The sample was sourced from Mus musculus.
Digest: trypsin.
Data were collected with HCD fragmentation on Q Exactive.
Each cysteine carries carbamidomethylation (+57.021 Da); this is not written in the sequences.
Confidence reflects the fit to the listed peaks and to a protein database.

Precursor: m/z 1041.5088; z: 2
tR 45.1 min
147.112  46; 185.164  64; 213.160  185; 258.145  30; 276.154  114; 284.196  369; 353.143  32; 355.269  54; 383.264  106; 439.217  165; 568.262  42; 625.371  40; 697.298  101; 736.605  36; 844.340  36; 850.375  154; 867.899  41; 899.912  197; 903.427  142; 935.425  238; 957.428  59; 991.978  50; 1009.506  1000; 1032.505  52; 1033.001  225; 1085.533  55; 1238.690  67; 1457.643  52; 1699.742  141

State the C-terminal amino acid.
Lysine (K).

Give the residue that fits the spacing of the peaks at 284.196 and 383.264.
The gap comes to 99.068. The residue that fits is valine (V), residue mass 99.068.

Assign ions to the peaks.
147.112 y1 | 185.164 a2 | 213.160 b2 | 258.145 y2-18 | 276.154 y2 | 284.196 b3 | 355.269 a4 | 383.264 b4 | 439.217 y3 | 568.262 y4 | 625.371 b6 | 697.298 y5 | 844.340 y6 | 850.375 y13^2 | 899.912 y14^2 | 903.427 y15-64^2 | 935.425 y15^2 | 957.428 y7 | 991.978 y16^2 | 1009.506 precursor-64^2 | 1032.505 precursor-18^2 | 1033.001 precursor-17^2 | 1085.533 y8 | 1238.690 b11 | 1457.643 y11 | 1699.742 y13

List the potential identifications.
{"VLAVNQENEKLM[+15.9949]EEYEK": "99%"}

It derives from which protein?
Alpha-actinin-3 (Actn3, O88990), residues 278 to 294.